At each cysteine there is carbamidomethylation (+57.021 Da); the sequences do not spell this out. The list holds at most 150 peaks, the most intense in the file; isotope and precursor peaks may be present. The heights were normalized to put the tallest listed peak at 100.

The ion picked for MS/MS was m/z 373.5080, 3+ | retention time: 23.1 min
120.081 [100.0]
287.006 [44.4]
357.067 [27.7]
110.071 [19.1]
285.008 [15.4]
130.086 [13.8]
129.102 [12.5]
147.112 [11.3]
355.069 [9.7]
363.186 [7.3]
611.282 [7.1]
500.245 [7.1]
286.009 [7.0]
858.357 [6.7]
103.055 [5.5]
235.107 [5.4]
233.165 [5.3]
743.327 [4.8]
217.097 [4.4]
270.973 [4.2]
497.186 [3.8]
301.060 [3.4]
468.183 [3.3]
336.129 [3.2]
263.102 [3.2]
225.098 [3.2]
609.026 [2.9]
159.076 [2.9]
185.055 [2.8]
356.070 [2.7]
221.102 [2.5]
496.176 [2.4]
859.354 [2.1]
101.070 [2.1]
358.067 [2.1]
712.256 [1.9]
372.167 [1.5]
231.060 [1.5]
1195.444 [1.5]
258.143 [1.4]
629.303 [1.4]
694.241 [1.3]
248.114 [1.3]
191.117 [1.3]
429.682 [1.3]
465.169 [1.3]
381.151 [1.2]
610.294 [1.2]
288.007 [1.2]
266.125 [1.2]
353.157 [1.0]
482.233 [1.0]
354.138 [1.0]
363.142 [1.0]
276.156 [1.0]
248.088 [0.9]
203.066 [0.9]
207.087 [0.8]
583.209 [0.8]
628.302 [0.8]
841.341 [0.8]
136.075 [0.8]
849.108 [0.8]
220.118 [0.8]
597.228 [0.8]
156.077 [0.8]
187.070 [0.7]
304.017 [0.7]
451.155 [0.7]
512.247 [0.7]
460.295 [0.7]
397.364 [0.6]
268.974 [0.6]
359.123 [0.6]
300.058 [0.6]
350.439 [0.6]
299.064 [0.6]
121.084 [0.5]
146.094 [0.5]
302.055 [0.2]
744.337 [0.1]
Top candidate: IFDDQHSEK
Est. probability: 99%
Close rivals: none
PTMs: none; Molecular formula: C48H71N13O18; Backbone bonds with an ion: 7 of 8; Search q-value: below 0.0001; From protein: Flavodoxin-like domain-containing protein (HMPREF9195_01454, A0AA87NLP7); Neutral mass: 1117.502 Da; Residues the ladder does not order: I1-F2
Assignments: 101.070 = immonium Q, 110.071 = immonium H, 120.081 = immonium F, 121.084 = immonium F 13C, 129.102 = y1-H2O, 130.086 = y1-NH3, 147.112 = y1, 203.066 = internal DD-CO, 207.087 = internal HS-H2O, 225.098 = internal HS, 231.060 = internal DD, 233.165 = a2, 235.107 = internal FD-CO, 258.143 = y2-H2O, 263.102 = internal FD, 266.125 = internal QH, 276.156 = y2, 336.129 = internal HSE-H2O, 353.157 = internal QHS, 354.138 = internal HSE, 363.186 = y3, 381.151 = internal DQH, 429.682 = y7²⁺, 468.183 = internal DQHS, 482.233 = y4-H2O, 496.176 = internal DDQH, 500.245 = y4, 610.294 = y5-H2O, 611.282 = y5-NH3, 628.302 = y5, 743.327 = y6, 744.337 = y6 13C, 858.357 = y7, 859.354 = y7 13C

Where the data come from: Experimental condition: material: cell pellet. The protease here was trypsin. Note that the instrument was Q Exactive.